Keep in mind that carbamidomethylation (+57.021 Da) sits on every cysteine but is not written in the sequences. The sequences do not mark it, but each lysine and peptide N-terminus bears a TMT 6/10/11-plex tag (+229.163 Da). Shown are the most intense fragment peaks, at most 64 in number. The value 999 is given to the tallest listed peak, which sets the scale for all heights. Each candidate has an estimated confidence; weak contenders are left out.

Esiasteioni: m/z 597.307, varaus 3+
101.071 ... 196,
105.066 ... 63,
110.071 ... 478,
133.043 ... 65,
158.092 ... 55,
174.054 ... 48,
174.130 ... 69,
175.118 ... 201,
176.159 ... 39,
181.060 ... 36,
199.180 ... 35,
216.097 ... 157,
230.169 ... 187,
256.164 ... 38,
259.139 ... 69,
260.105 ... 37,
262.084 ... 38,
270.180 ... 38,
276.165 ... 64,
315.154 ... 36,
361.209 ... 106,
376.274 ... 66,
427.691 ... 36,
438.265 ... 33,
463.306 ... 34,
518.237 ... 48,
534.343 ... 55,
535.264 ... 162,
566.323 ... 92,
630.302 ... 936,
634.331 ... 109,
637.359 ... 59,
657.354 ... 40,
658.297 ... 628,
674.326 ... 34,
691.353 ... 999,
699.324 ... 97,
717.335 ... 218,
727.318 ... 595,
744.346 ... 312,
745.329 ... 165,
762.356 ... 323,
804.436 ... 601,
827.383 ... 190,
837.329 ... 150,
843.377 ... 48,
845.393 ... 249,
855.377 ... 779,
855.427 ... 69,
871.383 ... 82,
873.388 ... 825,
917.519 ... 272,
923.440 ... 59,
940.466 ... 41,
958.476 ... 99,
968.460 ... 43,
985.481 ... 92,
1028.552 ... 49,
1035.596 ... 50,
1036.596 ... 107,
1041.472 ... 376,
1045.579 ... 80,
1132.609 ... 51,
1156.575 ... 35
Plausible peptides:
  MCHSQLIGVVCTR (very high)
PTMs: only the fixed ones; Bonds covered: 10 of 12; Source protein: Uncharacterized protein (NEMVEDRAFT_v1g11770, A7SBY8); Taxon: Nematostella vectensis; Neutral mass: 1788.899 Da; Stretches of unproven order: C2-H3, V10-C11
Fragment matches:
101.07: imm. Q
110.07: imm. H
133.04: imm. C(cam)
158.09: y1-17
175.12: y1
216.10: int SQ
230.17: tag ion
256.16: int GVV
259.14: y2-17
260.11: int VC
262.08: int CT
270.18: int IGV
276.17: y2
361.21: b1
518.24: y4-17
535.26: y4
630.30: a3
634.33: y5
658.30: b3
674.33: y6-17
691.35: y6
717.34: a4
727.32: b4-18
745.33: b4
804.44: y7
845.39: a5
855.38: b5-18
873.39: b5
917.52: y8
968.46: b6-18
1028.55: y9-17
1045.58: y9
1132.61: y10
1156.58: b8

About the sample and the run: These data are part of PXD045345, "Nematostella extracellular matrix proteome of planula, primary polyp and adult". Taxonomy: Nematostella vectensis. Experimental condition: material: decellularized mesoglea (extracellular matrix). The peptides result from digestion with trypsin. Acquisition was done on Q Exactive.